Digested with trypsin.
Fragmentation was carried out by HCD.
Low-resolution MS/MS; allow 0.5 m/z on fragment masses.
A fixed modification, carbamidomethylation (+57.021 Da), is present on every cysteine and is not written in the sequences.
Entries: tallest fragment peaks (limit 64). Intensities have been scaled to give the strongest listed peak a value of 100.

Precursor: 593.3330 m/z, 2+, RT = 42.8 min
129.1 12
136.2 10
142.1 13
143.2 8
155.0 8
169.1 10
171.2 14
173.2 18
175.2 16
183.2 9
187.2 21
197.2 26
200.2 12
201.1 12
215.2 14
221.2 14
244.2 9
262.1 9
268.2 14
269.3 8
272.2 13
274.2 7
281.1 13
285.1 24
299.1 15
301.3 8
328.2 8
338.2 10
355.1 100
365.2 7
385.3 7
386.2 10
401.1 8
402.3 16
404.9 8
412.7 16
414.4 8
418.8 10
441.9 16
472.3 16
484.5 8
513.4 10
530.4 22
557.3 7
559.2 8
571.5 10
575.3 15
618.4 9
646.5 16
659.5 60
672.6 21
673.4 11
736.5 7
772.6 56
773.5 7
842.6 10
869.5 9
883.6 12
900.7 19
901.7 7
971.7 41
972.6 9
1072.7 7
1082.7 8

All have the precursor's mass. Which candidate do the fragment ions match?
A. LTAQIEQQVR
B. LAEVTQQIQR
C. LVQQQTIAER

Select A (LTAQIEQQVR). b and y ion matches: 12 for A, 5 for B and 2 for C.

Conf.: 0.99
Fragment matches: 175.2 [y1], 274.2 [y2], 402.3 [y3], 530.4 [y4], 659.5 [y5], 772.6 [y6], 900.7 [y7], 971.7 [y8], 1072.7 [y9], 215.2 [b2], 414.4 [b4], 385.3 [y3-NH3], 513.4 [y4-NH3], 883.6 [y7-NH3], 197.2 [b2-H2O], 268.2 [b3-H2O], 187.2 [a2], 773.5 [y6 isotope], 901.7 [y7 isotope], 972.6 [y8 isotope]